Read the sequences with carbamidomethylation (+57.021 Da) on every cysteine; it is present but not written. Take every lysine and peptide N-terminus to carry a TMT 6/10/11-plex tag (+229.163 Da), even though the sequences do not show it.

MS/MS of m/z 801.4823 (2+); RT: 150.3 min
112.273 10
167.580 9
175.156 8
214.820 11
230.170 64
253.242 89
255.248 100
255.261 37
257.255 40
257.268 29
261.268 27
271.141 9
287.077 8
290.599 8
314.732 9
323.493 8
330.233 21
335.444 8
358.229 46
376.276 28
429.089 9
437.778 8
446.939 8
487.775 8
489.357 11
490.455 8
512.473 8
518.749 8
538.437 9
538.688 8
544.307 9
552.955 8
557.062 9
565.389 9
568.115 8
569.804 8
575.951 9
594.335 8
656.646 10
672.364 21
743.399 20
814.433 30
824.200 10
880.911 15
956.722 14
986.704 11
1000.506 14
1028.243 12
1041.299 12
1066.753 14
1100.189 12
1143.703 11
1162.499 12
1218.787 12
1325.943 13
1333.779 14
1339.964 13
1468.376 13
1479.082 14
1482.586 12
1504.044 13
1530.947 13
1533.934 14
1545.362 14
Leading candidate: QWQAAWLLK (0.99)
PTMs: only the fixed ones
Error: +0.3 ppm
Explained intensity: 24%
Bonds covered: 8 of 8
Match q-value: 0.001
Protein match: deoxyribose-phosphate aldolase (A0A3Q2EGI3)
Order not shown by the fragments: none
Assignments:
intact tag 230.170
a1 330.233
b1 358.229
y1 376.276
y2 489.357
b2 544.307
b3 672.364
b4 743.399
b5 814.433
b6 1000.506

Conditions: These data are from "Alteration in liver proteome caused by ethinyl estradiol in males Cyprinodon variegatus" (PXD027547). The material is from Cyprinodon variegatus. Recorded for this sample: run type: fraction series; material: liver; sex: male; TMT mix: 5 ethinyl estradiol 100 ng/L pools and 5 solvent control (DMSO) pools; time: 7 days exposure. Digestion protease: trypsin. Instrument | LTQ Orbitrap Elite.